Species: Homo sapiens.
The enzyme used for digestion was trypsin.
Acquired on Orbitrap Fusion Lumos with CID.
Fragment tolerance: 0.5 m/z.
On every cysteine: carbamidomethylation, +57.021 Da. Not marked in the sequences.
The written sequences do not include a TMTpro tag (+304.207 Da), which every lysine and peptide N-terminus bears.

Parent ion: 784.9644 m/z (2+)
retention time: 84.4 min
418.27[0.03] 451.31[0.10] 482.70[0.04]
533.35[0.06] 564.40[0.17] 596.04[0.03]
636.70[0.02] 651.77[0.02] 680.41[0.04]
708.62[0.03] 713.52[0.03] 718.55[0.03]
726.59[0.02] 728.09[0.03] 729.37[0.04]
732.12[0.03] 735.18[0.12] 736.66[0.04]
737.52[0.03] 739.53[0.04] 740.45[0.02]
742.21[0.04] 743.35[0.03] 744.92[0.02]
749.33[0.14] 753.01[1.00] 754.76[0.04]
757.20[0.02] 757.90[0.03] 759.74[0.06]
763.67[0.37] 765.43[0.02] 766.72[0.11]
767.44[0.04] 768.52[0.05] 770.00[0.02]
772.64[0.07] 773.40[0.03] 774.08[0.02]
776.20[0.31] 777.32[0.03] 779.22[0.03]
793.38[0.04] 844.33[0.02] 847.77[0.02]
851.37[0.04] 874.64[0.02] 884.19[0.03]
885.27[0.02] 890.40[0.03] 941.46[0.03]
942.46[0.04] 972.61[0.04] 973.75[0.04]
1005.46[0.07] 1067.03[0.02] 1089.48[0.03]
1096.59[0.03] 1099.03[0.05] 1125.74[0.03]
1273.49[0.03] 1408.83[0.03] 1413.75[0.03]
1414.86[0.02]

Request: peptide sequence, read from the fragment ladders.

With a charge of 2+, the precursor at m/z 784.9644 amounts to 1567.914 Da as a neutral molecule.

b series, N-terminal end first, starting from the mass of a proton (1.007):
b1 418.27: +417.26 = L/I with the terminal +304.21
b2 533.35: +115.08 = D
b3 680.41: +147.06 = perhaps F, or M(+15.99)
b4 793.38: +112.97 = L/I
b5 890.40: +97.02 = P
b6 1005.46: +115.06 = D
Beyond the last b ion, up to the whole peptide (MH+, less water): 545.45 = a gap, perhaps K(+304.21) + L/I

These steps get as far as LD<gap 147.06>LPD<gap 545.45>, leaving the gaps open. Mass does not tell L from I, so L stands for either.

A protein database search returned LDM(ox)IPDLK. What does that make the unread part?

147.06 Da is M(ox), whose residues add up to 147.035.
545.45 Da is LK(tmtpro), whose residues add up to 545.386.
The whole peptide comes to 1567.914 Da, against 1567.914 measured.

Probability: 99%
Matched peaks:
precursor-H2O++	776.20
y2	564.40
y1	451.31
b6	1005.46
b2	533.35
b3	680.41
b4	793.38
b5	890.40
b1	418.27